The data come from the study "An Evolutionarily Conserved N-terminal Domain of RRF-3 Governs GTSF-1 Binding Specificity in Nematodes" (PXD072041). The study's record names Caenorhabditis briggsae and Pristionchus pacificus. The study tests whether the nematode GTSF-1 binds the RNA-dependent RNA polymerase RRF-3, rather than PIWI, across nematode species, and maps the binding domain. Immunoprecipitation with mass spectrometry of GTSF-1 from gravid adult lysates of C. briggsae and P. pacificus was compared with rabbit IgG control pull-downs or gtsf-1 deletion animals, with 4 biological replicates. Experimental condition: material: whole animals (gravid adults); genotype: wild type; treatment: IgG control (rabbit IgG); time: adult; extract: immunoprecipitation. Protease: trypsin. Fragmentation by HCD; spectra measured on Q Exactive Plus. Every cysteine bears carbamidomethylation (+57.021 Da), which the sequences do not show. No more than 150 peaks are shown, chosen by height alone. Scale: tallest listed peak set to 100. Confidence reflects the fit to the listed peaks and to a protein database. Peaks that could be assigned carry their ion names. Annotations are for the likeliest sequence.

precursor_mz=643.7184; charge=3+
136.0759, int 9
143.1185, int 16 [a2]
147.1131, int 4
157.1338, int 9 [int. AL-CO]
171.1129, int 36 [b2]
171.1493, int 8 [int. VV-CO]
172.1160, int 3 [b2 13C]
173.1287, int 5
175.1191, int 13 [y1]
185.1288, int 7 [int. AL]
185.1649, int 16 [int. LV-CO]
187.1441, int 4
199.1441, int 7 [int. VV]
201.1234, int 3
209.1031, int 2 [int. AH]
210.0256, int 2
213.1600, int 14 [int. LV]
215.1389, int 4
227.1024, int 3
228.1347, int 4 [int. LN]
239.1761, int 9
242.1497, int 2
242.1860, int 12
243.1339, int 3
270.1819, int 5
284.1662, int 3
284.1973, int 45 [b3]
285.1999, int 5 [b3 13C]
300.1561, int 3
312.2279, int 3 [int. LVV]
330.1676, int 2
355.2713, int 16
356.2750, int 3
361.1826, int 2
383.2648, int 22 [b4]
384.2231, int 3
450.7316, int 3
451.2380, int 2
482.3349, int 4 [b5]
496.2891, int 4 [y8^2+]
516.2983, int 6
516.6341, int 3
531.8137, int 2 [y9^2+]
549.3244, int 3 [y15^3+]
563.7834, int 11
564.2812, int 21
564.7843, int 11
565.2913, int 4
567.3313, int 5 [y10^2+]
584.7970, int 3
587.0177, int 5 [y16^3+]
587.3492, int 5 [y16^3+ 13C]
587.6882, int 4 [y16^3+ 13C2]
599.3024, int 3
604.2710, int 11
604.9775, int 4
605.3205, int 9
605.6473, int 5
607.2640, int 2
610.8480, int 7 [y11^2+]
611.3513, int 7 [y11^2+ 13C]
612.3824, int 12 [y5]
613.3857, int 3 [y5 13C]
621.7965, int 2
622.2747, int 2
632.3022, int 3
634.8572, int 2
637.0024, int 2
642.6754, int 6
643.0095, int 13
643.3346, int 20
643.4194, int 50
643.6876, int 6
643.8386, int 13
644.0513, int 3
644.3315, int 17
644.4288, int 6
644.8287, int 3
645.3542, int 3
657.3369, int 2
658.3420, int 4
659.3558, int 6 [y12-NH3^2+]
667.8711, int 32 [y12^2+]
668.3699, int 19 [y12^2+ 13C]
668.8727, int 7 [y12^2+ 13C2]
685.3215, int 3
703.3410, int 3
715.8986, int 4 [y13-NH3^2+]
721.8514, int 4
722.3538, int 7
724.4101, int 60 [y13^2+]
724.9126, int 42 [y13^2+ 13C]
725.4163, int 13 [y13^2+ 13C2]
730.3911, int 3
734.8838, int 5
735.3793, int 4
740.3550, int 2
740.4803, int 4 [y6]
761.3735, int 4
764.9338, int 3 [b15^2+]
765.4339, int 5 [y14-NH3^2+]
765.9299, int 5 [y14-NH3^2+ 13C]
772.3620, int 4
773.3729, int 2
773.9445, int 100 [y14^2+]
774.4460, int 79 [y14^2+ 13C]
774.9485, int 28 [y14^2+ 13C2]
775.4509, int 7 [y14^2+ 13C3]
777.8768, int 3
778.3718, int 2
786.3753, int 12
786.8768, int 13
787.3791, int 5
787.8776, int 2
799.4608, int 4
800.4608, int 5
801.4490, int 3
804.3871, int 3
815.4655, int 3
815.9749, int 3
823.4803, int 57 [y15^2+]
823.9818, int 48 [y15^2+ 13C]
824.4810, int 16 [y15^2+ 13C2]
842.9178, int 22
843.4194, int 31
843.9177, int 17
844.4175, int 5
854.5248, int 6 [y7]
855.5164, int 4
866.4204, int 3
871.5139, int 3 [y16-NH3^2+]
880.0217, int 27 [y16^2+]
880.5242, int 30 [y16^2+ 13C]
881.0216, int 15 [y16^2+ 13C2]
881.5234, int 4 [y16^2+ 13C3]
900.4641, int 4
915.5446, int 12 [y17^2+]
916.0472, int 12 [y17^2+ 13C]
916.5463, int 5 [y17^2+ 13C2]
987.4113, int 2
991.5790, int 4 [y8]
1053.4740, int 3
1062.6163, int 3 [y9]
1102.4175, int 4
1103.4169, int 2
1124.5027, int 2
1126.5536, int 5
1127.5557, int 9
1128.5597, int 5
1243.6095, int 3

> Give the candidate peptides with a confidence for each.
1) VALVVLNSAAHNKPNLIR: confident, 99%
Looks chimeric with: LKIESIDPEKDYGVYR (3+), giving 242.1860 [b2], 355.2713 [b3], 657.3369 [y5], 772.3620 [y6], 799.4608 [b7], 900.4641 [y7], 1126.5536 [y9]